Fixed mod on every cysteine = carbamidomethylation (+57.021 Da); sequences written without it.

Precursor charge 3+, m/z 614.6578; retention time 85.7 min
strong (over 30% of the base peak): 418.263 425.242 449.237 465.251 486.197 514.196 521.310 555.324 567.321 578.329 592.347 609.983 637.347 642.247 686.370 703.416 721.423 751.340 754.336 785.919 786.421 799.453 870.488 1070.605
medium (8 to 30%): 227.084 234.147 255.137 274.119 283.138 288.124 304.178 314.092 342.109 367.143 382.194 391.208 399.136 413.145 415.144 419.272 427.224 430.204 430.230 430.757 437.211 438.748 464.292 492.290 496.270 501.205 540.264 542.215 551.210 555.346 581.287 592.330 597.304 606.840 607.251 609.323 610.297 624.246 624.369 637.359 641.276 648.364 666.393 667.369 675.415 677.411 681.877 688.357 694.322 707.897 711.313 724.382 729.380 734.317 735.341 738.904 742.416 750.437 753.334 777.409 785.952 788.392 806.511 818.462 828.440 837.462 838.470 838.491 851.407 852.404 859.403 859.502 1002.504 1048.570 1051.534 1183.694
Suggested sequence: WGDATQLSLAIM[Oxidation]HAIAK, 0.85; alternatively WGDATQLSLAIMH[Oxidation]AIAK, 0.15
Modifications: oxidation on M12
Calculated mass: 1840.9506 Da
Mass error: +0.6 ppm
Bonds covered: 8 of 16
Observed mass: 1840.952 Da
Fragment assignments (first sequence): y9++ 492.290, y11++ 592.347, b6-H2O 641.276, b6-NH3 642.247, y6 686.370, y14++ 742.416, y7 799.453, y16++ 828.440, b8 859.403, y8 870.488, y10 1070.605, y11 1183.694

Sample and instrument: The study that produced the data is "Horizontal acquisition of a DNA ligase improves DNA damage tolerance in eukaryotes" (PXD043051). The sample originates from Adineta vaga. The peptides come from proteins digested with trypsin. Mass spectrometer used: timsTOF Pro.